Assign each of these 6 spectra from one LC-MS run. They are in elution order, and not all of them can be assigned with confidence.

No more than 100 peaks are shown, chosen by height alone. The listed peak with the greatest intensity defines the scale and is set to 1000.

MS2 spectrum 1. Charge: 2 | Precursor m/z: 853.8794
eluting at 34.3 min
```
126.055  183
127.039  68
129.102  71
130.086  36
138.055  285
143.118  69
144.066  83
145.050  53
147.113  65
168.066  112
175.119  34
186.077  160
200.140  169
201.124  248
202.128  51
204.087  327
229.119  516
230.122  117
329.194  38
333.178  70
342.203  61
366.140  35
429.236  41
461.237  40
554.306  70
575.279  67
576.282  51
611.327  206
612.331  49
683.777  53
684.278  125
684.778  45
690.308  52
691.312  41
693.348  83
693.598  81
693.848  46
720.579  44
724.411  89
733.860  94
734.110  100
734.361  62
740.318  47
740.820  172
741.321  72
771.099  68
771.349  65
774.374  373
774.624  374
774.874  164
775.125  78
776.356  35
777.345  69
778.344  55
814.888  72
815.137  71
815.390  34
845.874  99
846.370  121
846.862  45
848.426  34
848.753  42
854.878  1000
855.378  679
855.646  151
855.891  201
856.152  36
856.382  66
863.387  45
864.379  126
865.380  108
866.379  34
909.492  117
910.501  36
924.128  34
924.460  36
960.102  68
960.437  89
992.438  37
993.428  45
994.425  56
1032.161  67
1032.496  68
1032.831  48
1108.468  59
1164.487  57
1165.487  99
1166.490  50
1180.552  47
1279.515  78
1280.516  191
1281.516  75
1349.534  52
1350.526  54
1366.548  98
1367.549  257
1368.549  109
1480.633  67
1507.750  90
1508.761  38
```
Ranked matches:
* VEISNGNESSN[Deamidated]NQGEK, probability 80%
* VEISNGN[Deamidated]ESSNNQGEK, probability 15%
The doubt is over which residue is modified.
Source protein: RRM domain-containing protein (101746268, A0A8R2AXT0)
Matched peaks (first sequence):
y1-H2O+ 129.102
y1-NH3+ 130.086
y1+ 147.113
a2+ 201.124
a2+ 13C 202.128
b2+ 229.119
b2+ 13C 230.122
y3+ 333.178
b3+ 342.203
b4+ 429.236
y4+ 461.237
y5+ 575.279
y5+ 13C 576.282
y6+ 690.308
y6+ 13C 691.312
y7+ 777.345
y7+ 13C 778.344
y8-H2O+ 846.370
y8+ 864.379
y8+ 13C 865.380
y8+ 13C2 866.379
y11+ 1164.487

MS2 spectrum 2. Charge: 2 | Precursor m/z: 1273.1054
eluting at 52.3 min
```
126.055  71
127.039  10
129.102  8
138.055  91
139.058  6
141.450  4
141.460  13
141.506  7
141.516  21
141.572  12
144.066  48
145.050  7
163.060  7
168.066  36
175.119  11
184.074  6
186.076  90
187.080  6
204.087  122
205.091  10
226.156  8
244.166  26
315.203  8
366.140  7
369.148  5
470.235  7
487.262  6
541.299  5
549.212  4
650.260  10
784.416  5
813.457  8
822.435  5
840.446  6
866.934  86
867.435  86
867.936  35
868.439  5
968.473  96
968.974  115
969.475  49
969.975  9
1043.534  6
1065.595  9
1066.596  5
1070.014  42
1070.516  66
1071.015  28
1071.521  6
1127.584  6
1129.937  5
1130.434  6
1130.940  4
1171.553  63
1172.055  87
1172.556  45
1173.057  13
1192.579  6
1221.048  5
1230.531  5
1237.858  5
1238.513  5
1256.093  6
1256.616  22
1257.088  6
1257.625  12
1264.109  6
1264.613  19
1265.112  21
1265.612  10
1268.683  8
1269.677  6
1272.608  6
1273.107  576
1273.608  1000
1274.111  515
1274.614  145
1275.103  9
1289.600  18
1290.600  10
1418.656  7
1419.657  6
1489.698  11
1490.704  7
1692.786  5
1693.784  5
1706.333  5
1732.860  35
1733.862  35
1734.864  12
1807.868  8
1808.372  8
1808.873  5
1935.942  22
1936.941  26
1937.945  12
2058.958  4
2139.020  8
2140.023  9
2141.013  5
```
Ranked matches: none found

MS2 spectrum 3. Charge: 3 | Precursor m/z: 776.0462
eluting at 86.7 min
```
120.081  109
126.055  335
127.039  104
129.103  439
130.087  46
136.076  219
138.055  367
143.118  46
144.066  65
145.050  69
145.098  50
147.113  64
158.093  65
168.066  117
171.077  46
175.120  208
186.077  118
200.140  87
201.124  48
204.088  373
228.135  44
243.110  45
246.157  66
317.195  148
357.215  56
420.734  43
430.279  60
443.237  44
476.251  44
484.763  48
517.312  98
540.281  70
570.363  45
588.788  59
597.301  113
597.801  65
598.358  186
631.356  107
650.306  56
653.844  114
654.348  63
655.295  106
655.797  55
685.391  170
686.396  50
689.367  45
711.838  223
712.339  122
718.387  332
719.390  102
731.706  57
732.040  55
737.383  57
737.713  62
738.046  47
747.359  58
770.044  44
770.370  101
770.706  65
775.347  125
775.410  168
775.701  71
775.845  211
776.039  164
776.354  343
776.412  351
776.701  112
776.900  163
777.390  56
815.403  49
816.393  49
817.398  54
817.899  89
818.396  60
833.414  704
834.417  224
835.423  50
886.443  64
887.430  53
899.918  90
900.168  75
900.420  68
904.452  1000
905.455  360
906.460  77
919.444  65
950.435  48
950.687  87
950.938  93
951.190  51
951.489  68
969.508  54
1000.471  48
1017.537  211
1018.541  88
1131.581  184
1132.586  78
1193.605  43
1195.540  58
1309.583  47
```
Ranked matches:
* KIDAGLSSS[Phospho]QQNLADSNSIAAR, probability 60%
* KIDAGLSS[Phospho]SQQNLADSNSIAAR, probability 35%
The doubt is over which residue is modified.
Matched peaks (first sequence):
y1-NH3+ 158.093
y1+ 175.120
internal NL-CO 200.140
internal LS 201.124
internal NL 228.135
internal QN 243.110
y2+ 246.157
y3+ 317.195
b3+ 357.215
y4+ 430.279
y5+ 517.312
a6+ 570.363
b6+ 598.358
y6+ 631.356
b12++ 655.295
b12++ 13C 655.797
b7+ 685.391
b7+ 13C 686.396
b13++ 711.838
b13++ 13C 712.339
y7+ 718.387
y7+ 13C 719.390
b14++ 747.359
parent-H2O+++ 770.044
parent-NH3+++ 770.370
parent-NH3+++ 13C 770.706
parent+++ 776.039
y8-H2O+ 815.403
y8-NH3+ 816.393
y8+ 833.414
y8+ 13C 834.417
y8+ 13C2 835.423
y9-H2O+ 886.443
y9-NH3+ 887.430
y9+ 904.452
y9+ 13C 905.455
y9+ 13C2 906.460
b10-H3PO4+ 969.508
y10+ 1017.537
y10+ 13C 1018.541
y11+ 1131.581
y11+ 13C 1132.586
b11+ 1195.540
b12+ 1309.583

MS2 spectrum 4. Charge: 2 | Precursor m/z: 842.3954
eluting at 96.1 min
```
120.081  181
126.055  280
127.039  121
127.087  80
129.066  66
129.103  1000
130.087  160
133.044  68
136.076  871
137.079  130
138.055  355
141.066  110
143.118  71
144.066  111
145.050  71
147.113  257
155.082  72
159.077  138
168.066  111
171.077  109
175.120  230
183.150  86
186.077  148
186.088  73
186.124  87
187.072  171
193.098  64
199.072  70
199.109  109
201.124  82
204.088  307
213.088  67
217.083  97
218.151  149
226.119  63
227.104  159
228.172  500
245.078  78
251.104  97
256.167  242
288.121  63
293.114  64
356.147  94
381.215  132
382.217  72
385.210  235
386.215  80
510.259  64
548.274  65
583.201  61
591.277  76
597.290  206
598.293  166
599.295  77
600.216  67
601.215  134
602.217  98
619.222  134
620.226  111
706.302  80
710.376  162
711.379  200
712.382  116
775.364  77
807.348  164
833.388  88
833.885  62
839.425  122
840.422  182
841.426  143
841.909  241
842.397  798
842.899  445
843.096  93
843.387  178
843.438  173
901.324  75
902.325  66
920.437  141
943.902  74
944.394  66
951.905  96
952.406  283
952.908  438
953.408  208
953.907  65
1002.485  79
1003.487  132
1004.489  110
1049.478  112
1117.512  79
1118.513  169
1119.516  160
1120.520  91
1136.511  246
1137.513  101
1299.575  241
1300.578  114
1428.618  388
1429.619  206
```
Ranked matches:
* [Carbamidomethyl]-VVEYSELTDEASER, probability 75%
* another sequence or form, probability 25%
Matched peaks:
a1+ 129.103
immonium Y 136.076
immonium Y 13C 137.079
y1+ 175.120
a2+ 228.172
b2+ 256.167
internal EAS 288.121
b3+ 385.210
b3+ 13C 386.215
b4+ 548.274
y5+ 591.277
y6+ 706.302
y7+ 807.348
parent-H2O++ 833.388
parent-H2O++ 13C 833.885
parent++ 842.397
parent++ 13C 842.899
y8+ 920.437
y9+ 1049.478
y10+ 1136.511
y10+ 13C 1137.513
y11+ 1299.575
y11+ 13C 1300.578
y12+ 1428.618
y12+ 13C 1429.619

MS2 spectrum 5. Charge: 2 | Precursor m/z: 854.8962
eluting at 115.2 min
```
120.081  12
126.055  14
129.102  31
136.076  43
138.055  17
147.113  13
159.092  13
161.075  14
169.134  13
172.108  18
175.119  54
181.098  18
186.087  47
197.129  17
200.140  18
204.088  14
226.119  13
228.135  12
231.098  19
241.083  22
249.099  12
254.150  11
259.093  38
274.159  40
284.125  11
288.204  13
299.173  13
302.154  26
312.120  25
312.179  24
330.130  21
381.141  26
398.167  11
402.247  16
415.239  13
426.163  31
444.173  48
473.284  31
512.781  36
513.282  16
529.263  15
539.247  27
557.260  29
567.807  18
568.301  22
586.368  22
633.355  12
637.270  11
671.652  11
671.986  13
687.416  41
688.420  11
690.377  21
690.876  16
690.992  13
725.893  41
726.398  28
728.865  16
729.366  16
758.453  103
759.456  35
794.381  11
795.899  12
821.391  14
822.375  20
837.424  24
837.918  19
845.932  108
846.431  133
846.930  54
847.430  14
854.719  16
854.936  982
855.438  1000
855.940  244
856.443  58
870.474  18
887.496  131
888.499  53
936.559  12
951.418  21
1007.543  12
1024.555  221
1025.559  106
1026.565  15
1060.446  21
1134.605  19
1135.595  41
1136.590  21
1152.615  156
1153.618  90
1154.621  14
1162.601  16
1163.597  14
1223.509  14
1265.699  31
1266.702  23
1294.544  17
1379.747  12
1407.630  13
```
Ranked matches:
* [Carbamidomethyl]-MLLAYGGQDFEDHR, probability 35%
* another sequence or form, probability 65%
Matched peaks:
immonium F 120.081
immonium Y 136.076
a1+ 161.075
y1+ 175.119
a2+ 274.159
b2+ 302.154
y2+ 312.179
b3+ 415.239
y9+ 1060.446
y10+ 1223.509
y11+ 1294.544
y12+ 1407.630

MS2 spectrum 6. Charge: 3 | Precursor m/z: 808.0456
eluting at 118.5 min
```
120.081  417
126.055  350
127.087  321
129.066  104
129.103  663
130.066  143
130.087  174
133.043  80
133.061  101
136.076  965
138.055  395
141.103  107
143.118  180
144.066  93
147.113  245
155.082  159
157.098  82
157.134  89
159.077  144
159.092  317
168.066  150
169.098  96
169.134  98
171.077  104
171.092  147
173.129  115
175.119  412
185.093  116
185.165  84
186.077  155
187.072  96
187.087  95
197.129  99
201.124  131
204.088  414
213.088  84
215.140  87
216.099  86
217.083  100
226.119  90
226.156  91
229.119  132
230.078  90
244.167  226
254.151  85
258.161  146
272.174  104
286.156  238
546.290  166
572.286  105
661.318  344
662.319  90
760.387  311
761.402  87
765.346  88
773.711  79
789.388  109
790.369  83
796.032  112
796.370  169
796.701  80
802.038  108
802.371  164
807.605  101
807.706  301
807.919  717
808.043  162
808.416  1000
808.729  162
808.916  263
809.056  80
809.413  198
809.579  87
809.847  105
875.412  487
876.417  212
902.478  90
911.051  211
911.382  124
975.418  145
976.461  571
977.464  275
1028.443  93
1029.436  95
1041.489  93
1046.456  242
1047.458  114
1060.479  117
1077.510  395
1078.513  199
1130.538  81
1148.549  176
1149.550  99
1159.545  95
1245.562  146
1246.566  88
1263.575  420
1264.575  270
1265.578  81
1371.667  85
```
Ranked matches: no confident match

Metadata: Origin (species): Bombyx mori. Silkworm proteins, HILIC-enriched and trypsin-digested in solution (or gel bands in-gel digested), run on an Ultimate 3000 nano-HPLC with PepMap precolumn and a Q Exactive HF by LC-MS/MS. Sample details: extract: HILIC glycopeptide enrichment, trypsin in-solution digest. Cleavage enzyme: trypsin. Data were collected with HCD fragmentation on Q Exactive HF.